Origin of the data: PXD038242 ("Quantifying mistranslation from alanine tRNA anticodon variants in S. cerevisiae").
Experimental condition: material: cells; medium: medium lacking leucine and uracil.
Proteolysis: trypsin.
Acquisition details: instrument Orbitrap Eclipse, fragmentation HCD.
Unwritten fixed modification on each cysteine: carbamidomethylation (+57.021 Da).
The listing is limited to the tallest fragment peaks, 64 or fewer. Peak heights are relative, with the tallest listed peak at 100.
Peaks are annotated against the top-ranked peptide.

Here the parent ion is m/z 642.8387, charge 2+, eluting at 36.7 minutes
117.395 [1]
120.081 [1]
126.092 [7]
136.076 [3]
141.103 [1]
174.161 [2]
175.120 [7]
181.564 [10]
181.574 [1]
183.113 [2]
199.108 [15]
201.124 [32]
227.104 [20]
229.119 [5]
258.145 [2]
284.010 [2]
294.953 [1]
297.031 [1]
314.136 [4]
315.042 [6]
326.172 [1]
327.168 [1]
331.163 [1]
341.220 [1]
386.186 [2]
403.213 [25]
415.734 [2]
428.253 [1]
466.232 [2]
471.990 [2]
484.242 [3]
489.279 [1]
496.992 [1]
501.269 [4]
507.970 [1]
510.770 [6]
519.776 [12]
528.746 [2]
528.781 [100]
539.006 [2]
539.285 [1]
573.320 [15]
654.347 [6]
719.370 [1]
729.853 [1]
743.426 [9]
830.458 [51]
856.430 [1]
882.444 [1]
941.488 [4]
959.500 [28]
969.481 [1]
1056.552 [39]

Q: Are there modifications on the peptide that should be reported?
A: Yes, as follows: acetylation on K6 and acetylation on K7.

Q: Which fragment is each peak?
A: y1 +R (175.120), y3 +PM (403.213), y4 +K[Acetyl] (573.320), y5 +K[Acetyl] (743.426), y6 +S (830.458), y6^2 (415.734), y7 +E (959.500), y8 +P (1056.552), y8^2 (528.781), b2 +DL (229.119), b3 +P (326.172), y3-17 (386.186), y7-18 (941.488), y8-18^2 (519.776), a2 (201.124), int(PE-28) (199.108), int(PE) (227.104), int(SK[Acetyl]) (258.145), int(PES) (314.136), int(K[Acetyl]K[Acetyl]) (341.220), int(SK[Acetyl]K[Acetyl]) (428.253), int(PESK[Acetyl]) (484.242), int(PESK[Acetyl]K[Acetyl]) (654.347), immonium K(ac)-17 (126.092)

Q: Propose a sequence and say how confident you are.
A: DLPESK[Acetyl]K[Acetyl]PMR
Match probability: 90%
Competing matches: none

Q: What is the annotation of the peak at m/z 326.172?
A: Peak m/z 326.172 -> b3: the first 3 residues (DLP), charge 1+.

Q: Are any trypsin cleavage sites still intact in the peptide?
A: Missed sites: 0.